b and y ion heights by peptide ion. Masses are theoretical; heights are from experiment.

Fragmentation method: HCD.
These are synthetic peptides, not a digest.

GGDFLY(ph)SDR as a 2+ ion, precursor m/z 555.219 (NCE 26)
115.050	40	b2
175.119	60	y1
230.077	230	b3
290.146	40	y2
367.149	80	y5++
377.146	70	b4
377.178	120	y3
440.684	480	y6++
490.230	90	b5
498.197	80	y7++
526.708	20	y8++
620.208	999	y4
733.292	789	y5
880.360	190	y6
995.387	40	y7

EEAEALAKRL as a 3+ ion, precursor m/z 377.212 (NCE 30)
132.102	120	y1
244.171	120	y4++
259.092	20	b2
288.203	90	y2
300.713	230	y5++
330.130	20	b3
336.232	509	y6++
400.753	290	y7++
416.298	280	y3
436.272	659	y8++
487.335	999	y4
500.793	50	y9++
600.419	450	y5
671.456	539	y6
800.499	70	y7

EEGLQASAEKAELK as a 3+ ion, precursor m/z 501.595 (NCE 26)
147.113	75	y1
259.092	64	b2
260.197	193	y2
294.689	11	y5++
316.114	11	b3
359.211	21	y6++
389.239	11	y3
394.729	86	y7++
438.245	269	y8++
460.277	43	y4
473.764	999	y9++
537.793	967	y10++
588.372	43	y5
594.335	107	y11++
622.846	838	y12++
717.414	43	y6
788.451	54	y7
875.483	107	y8
946.520	75	y9

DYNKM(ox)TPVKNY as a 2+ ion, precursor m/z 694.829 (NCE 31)
182.081	150	y1
279.098	999	b2
296.124	874	y2
385.163	12	b6++
393.140	187	b3
424.219	999	y3
433.689	37	b7++
483.223	12	b8++
498.763	75	y8++
521.235	200	b4
523.287	87	y4
547.271	300	b9++
555.784	387	y9++
604.292	899	b10++
620.340	674	y5
637.316	300	y10++
668.271	187	b5
721.388	275	y6
769.319	575	b6
866.371	37	b7
868.423	262	y7
965.440	587	b8
996.518	137	y8
1093.535	312	b9
1110.561	150	y9

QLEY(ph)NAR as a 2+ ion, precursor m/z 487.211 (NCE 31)
175.119	509	y1
242.150	50	b2
246.156	280	y2
360.199	360	y3
366.639	130	y5++
603.229	829	y4
732.271	999	y5
799.302	30	b6
845.355	180	y6

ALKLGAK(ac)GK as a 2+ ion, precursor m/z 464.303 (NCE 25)
147.113	90	y1
185.128	110	b2
204.134	60	y2
313.223	130	b3
372.242	999	y7++
374.240	50	y3
426.307	280	b4
428.784	170	y8++
445.277	50	y4
483.329	40	b5
502.298	689	y5
615.382	849	y6
724.472	20	b7
743.477	380	y7
781.493	20	b8